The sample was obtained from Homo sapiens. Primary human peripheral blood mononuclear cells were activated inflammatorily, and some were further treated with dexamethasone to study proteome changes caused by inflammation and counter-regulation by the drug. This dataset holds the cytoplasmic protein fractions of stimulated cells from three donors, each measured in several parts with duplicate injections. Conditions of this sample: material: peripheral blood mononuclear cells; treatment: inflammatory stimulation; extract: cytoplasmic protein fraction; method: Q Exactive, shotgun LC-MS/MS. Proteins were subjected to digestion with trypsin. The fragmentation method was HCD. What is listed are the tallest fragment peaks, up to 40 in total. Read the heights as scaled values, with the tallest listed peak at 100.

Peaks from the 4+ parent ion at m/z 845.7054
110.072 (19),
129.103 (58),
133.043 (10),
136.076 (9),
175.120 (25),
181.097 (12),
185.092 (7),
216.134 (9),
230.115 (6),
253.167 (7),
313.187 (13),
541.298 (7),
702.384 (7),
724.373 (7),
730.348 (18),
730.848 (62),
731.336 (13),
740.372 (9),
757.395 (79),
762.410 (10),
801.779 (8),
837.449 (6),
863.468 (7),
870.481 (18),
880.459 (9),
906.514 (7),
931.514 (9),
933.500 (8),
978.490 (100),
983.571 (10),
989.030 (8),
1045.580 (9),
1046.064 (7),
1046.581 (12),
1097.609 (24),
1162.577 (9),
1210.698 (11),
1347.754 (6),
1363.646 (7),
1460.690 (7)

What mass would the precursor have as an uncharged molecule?
3378.792 Da. Working: subtract the proton mass 1.00728 from the m/z, then multiply by 4.

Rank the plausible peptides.
IRYESLTDPSKLDSGKELHINLIPNKQDR [99%]

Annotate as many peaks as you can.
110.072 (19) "Imm-H",
129.103 (58) "?",
133.043 (10) "?",
136.076 (9) "Imm-Y",
175.120 (25) "y1",
181.097 (12) "?",
185.092 (7) "int PS",
216.134 (9) "int SK",
230.115 (6) "?",
253.167 (7) "b2-NH3",
313.187 (13) "int PSK",
541.298 (7) "int PSKLD",
702.384 (7) "b12²⁺",
724.373 (7) "?",
730.348 (18) "?",
730.848 (62) "?",
731.336 (13) "?",
740.372 (9) "y6-NH3",
757.395 (79) "y6",
762.410 (10) "b6",
801.779 (8) "?",
837.449 (6) "b22³⁺",
863.468 (7) "b7",
870.481 (18) "y7",
880.459 (9) "?",
906.514 (7) "?",
931.514 (9) "y16²⁺",
933.500 (8) "?",
978.490 (100) "b8",
983.571 (10) "y8",
989.030 (8) "y17²⁺",
1045.580 (9) "y18²⁺",
1046.064 (7) "?",
1046.581 (12) "?",
1097.609 (24) "y9",
1162.577 (9) "b10",
1210.698 (11) "y10",
1347.754 (6) "y11",
1363.646 (7) "?",
1460.690 (7) "?"

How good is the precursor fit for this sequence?
Error +0.9 ppm vs. calculated m/z 845.7047.

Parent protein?
Heat shock protein HSP 90-alpha (HSP90AA1, P07900), residues 59 to 87.

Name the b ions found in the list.
b6, b7, b8, b10, b12 and b22.